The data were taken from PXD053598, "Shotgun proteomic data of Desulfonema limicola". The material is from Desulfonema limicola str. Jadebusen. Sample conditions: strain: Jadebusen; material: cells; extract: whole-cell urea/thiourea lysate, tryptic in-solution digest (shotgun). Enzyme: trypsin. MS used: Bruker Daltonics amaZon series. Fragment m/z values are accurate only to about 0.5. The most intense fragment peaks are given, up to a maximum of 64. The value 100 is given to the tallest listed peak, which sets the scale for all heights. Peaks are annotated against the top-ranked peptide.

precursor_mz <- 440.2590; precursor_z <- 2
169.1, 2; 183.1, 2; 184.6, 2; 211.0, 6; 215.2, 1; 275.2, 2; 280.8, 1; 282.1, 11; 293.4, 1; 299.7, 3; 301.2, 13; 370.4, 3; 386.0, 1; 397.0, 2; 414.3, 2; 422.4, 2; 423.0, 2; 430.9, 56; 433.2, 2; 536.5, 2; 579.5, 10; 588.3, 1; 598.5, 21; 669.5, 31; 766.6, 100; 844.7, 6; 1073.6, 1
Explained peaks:
y3: 301.2
y6: 598.5
y6^2: 299.7
y7: 669.5
y8: 766.6
b2: 211.0
b3: 282.1
b6: 579.5
a2: 183.1
a5: 422.4
precursor-18^2: 430.9
Shortlist:
1) IPAPAEPGK [confident]
Chemical formula: C40H66N10O12; Error: +19.6 ppm; Matched intensity: 89%; Source protein: sulfate adenylyltransferase (sat, A0A975BEK4); Location: 324-332; Organism: Desulfonema limicola